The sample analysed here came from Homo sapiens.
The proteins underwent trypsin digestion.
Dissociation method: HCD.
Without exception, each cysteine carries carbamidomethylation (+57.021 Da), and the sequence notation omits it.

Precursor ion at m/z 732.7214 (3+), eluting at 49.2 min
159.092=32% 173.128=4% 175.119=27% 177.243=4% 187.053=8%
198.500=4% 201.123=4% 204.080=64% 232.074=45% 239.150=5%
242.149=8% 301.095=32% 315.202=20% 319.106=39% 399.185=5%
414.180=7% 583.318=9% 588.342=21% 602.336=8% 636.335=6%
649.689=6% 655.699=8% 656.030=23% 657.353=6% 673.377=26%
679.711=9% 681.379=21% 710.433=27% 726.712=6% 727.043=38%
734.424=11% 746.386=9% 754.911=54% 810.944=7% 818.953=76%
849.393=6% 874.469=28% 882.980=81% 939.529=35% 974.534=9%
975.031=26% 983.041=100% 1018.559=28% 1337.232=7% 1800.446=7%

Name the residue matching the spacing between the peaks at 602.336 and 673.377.
Spacing 71.041 -> alanine (A), residue mass 71.037.

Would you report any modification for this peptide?
Negative.

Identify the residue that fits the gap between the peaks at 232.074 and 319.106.
That is a gap of 87.032, so it matches serine (S) (residue mass 87.032).

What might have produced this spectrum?
CASLQKFGERAFKAWAVAR (99%)

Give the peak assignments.
159.09 (Imm-W), 173.13 (int. SL-CO), 175.12 (y1), 201.12 (int. SL), 204.08 (a2), 232.07 (b2), 242.15 (int. LQ), 301.10 (b3-H2O), 319.11 (b3), 414.18 (b4-H2O), 588.34 (y10++), 602.34 (y5), 655.70 (y17+++), 673.38 (y6), 681.38 (y12++), 726.71 (prec-H2O+++), 727.04 (prec-NH3+++), 746.39 (y13-NH3++), 754.91 (y13++), 818.95 (y14++), 874.47 (y15-NH3++), 882.98 (y15++), 939.53 (y16++), 974.53 (y17-NH3++), 983.04 (y17++), 1018.56 (y18++)